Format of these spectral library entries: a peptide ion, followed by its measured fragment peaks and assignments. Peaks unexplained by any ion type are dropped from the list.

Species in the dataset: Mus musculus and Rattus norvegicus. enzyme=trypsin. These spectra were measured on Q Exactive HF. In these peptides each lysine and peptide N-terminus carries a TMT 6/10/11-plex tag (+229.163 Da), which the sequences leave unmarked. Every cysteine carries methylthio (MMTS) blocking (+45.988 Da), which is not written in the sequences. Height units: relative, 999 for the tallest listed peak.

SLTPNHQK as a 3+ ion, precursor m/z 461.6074
{110.071, 999}(imm(H)) {212.101, 59}(int. PN) {230.169, 559}(tag ion) {266.123, 24}(int. HQ) {289.205, 124}(a1+) {317.200, 452}(b1+) {321.198, 144}(y3++) {349.160, 22}(int. PNH) {376.273, 479}(y1+) {402.288, 167}(a2+)
{412.271, 24}(b2-H2O+) {430.283, 322}(b2+) {431.733, 20}(b6-NH3++) {440.248, 44}(b6++) {455.602, 65}(precursor-H2O+++) {455.932, 312}(precursor-NH3+++) {456.266, 342}(precursor-NH3+++ M+1) {486.322, 85}(y2-H2O+) {487.304, 231}(y2-NH3+) {495.761, 69}(b7-NH3++)
{503.336, 115}(a3+) {504.273, 32}(b7++) {504.331, 484}(y2+) {513.320, 122}(b3-H2O+) {531.331, 391}(b3+) {641.391, 75}(y3+) {714.430, 87}(a5+) {742.425, 410}(b5+) {835.457, 25}(y5-NH3+)
Probability correct: 0.99

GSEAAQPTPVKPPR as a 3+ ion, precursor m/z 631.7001
{112.086, 52}(imm(R-NH3)) {157.107, 18}(y1-H2O+) {158.091, 72}(y1-NH3+) {169.132, 64}(int. PV-CO) {171.111, 152}(int. PT-CO) {175.118, 229}(y1+) {181.096, 74}(int. PT-H2O) {195.112, 23}(int. PP) {197.127, 17}(int. PV) {199.070, 40}(int. SE-H2O)
{199.106, 89}(int. PT) {200.101, 26}(int. AQ) {217.080, 46}(int. SE) {230.169, 999}(tag ion) {255.143, 138}(y2-NH3+) {259.195, 49}(a1+) {272.170, 49}(y2+) {287.190, 102}(b1+) {288.117, 21}(int. SEA) {346.226, 111}(a2+)
{351.212, 42}(y3-H2O+) {352.196, 178}(y3-NH3+) {369.222, 281}(y3+) {374.221, 180}(b2+) {455.314, 50}(int. KP) {457.330, 25}(int. VK) {461.802, 230}(y6++) {475.268, 329}(a3+) {503.263, 943}(b3+) {503.320, 25}(y7-H2O++)
{546.305, 215}(a4+) {554.382, 101}(int. PVK) {556.288, 18}(b4-H2O+) {560.851, 315}(y8++) {574.299, 912}(b4+) {625.696, 197}(precursor-H2O+++) {626.026, 305}(precursor-NH3+++) {645.336, 585}(b5+) {695.918, 22}(y11++) {696.420, 24}(y11++ M+1)
{709.454, 20}(y4-NH3+) {726.477, 54}(y4+) {745.400, 124}(a6+) {752.484, 49}(int. PTPVK) {762.938, 140}(b11++) {773.394, 553}(b6+) {825.542, 22}(y5+) {905.573, 71}(y6-NH3+) {922.597, 527}(y6+) {971.493, 50}(b8+)
{1023.647, 79}(y7+) {1120.697, 384}(y8+)
Probability correct: 0.99

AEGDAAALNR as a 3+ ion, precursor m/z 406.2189
{112.087, 37}(imm(R-NH3)) {115.086, 92}(int. AA-CO) {143.081, 47}(int. AA) {157.133, 106}(int. AL-CO) {158.091, 66}(y1-NH3+) {175.118, 227}(y1+) {185.127, 38}(int. AL) {228.133, 41}(int. LN) {230.169, 212}(tag ion) {272.134, 173}(y2-NH3+)
{273.211, 95}(a1+) {289.160, 177}(y2+) {301.205, 195}(b1+) {385.217, 53}(y3-NH3+) {402.243, 323}(y3+) {412.236, 14}(b2-H2O+) {430.247, 193}(b2+) {456.254, 37}(y4-NH3+) {459.274, 20}(a3+) {469.258, 51}(b3-H2O+)
{473.280, 557}(y4+) {487.268, 154}(b3+) {544.317, 193}(y5+) {584.284, 26}(b4-H2O+) {602.295, 999}(b4+) {615.353, 33}(y6+) {645.338, 52}(a5+) {655.321, 17}(b5-H2O+) {673.331, 409}(b5+) {716.374, 26}(a6+)
{726.358, 20}(b6-H2O+) {744.368, 114}(b6+) {815.404, 23}(b7+)
Probability correct: 0.99